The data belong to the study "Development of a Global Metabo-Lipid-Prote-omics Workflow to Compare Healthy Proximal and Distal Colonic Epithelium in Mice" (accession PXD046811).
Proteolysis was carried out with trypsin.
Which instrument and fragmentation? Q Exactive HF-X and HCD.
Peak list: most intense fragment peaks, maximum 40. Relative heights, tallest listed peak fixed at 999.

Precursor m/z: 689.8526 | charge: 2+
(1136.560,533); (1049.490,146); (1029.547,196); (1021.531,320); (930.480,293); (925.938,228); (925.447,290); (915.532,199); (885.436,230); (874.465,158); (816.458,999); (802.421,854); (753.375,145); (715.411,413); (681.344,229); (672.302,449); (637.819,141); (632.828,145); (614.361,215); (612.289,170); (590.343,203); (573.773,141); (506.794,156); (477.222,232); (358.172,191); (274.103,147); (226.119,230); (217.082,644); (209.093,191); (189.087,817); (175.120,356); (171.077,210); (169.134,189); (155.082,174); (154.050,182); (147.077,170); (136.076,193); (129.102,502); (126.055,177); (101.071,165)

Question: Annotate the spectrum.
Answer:
- 175.12: y1 +R
- 874.47: y7
- 1021.53: y8 +F
- 1136.56: y9 +D
- 632.83: y10²⁺ +K
- 358.17: b3 +NKD
- 226.12: b2-NH3
- 681.34: precursor-NH3²⁺
- 101.07: Imm-Q

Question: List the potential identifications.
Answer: NKDFQEVTLER - very high

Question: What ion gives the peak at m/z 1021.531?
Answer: The ion at m/z 1021.531 is y8, corresponding to the last 8 residues (FQEVTLER), charge 1+.

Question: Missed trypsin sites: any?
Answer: After K2; 1 in total.

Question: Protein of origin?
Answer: Cytosolic iron-sulfur assembly component 3 (Ciao3, Q7TMW6), residues 346 to 356.